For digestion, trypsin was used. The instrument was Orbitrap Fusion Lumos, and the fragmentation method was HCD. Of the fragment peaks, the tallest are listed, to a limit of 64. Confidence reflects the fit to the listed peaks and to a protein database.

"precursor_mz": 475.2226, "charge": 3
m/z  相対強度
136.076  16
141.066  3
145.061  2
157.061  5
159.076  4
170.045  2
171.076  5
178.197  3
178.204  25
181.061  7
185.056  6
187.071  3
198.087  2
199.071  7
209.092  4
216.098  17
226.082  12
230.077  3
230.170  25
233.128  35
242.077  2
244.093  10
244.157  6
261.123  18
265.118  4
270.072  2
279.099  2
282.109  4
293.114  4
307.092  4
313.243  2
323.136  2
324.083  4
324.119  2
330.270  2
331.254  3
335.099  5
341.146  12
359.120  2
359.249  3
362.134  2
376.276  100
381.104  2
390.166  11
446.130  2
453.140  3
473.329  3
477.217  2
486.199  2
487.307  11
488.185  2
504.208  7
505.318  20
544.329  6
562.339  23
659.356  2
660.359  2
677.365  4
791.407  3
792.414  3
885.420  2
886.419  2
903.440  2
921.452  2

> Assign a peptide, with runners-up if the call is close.
* NEPYENDGEK(tmt), 99%

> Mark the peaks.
{"136.076": "imm Y", "159.076": "int. GE-CO", "187.071": "int. GE", "216.098": "a2", "226.082": "b2-H2O", "230.077": "int. ND", "230.170": "cleaved tag", "233.128": "int. PY-CO", "244.093": "b2", "244.157": "y2-H2O^2", "261.123": "int. PY", "265.118": "int. YE-CO", "293.114": "int. YE", "323.136": "b3-H2O", "324.119": "b3-NH3", "341.146": "b3", "359.120": "int. END", "359.249": "y1-NH3", "376.276": "y1", "390.166": "int. EPY", "486.199": "b4-H2O", "487.307": "y2-H2O", "504.208": "b4", "505.318": "y2", "544.329": "y3-H2O", "562.339": "y3", "659.356": "y4-H2O", "677.365": "y4", "791.407": "y5", "792.414": "y5 M+1"}